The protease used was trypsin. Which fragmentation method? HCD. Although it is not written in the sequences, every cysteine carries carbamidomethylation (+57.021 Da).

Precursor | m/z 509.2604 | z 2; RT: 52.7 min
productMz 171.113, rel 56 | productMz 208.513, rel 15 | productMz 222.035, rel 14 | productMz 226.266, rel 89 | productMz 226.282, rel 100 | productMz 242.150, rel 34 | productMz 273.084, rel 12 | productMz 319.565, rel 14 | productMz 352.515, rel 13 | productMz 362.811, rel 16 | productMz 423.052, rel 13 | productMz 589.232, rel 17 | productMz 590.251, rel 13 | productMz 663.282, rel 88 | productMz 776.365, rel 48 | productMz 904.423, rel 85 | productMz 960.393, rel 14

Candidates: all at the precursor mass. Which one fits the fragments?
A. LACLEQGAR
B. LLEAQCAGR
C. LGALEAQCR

LGALEAQCR, choice C.

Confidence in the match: 0.99
Explained peaks: 171.113 b2 | 242.150 b3 | 663.282 y5 | 776.365 y6 | 904.423 y8